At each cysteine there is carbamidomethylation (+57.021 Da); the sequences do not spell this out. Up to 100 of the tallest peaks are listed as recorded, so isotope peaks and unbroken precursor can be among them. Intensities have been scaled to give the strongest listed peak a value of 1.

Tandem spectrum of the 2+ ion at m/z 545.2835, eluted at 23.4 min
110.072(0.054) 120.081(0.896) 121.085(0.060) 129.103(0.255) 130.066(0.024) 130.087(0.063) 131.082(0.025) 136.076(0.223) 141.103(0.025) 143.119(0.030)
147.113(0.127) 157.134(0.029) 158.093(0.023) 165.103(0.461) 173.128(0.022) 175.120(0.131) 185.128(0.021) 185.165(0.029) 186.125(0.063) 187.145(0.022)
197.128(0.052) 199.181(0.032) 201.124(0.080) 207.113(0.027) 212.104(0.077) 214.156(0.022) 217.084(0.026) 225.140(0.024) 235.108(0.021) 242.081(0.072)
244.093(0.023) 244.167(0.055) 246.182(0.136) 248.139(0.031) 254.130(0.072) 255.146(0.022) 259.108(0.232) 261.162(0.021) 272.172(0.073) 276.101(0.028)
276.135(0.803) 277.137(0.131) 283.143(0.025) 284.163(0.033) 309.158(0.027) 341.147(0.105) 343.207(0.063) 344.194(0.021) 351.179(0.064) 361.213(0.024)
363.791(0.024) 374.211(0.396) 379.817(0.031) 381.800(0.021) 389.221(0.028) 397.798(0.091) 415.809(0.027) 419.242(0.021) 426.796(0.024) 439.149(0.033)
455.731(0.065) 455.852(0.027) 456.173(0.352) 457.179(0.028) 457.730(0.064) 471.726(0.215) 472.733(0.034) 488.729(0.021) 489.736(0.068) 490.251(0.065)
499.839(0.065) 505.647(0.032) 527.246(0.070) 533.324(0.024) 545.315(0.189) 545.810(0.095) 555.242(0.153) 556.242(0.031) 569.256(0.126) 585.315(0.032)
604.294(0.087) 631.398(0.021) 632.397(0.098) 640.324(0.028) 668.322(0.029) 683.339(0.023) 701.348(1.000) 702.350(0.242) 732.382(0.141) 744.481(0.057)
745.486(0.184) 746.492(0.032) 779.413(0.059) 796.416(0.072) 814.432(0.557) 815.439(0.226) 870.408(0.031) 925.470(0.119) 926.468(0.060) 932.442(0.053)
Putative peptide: FQLPNEDVK 99%
Mods: none
Chemical formula: C49H76N12O16
Theoretical neutral mass: 1088.5502 Da
Bond coverage: 7 of 8
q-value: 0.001
Measured neutral mass: 1088.552 Da
Stretches of unproven order: F1-Q2
Matched peaks: Imm-F (120.08), Imm-F iso1 (121.09), y1-H2O (129.10), y1-NH3 (130.09), y1 (147.11), int. PN (212.10), int. NE (244.09), y2 (246.18), a2 (248.14), b2-NH3 (259.11), b2 (276.14), b2 iso1 (277.14), int. PNE (341.15), y6++ (351.18), y3 (361.21), b3 (389.22), int. PNED (456.17), int. PNED iso1 (457.18), y4 (490.25), int. PNEDV (555.24), int. PNEDV iso1 (556.24), y5 (604.29), y6-H2O (683.34), y6 (701.35), y6 iso1 (702.35), y7-H2O (796.42), y7 (814.43), y7 iso1 (815.44), y8-NH3 (925.47), y8-NH3 iso1 (926.47)

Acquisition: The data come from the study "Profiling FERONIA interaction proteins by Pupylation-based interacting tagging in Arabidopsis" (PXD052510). The sample was obtained from Arabidopsis thaliana. Anti-FLAG immunoprecipitation of pupylated proteins, SDS-PAGE, in-gel trypsin digestion, C18 tip cleanup; Easy-nLC 1200 C18 42-min gradient, Orbitrap Fusion Lumos DDA, label-free quantification in Proteome Discoverer 2.2. Recorded for this sample: strain: Col-0; extract: anti-FLAG immunoprecipitation of pupylated proteins. The peptides result from digestion with trypsin. Which instrument and fragmentation? Orbitrap Fusion Lumos and HCD.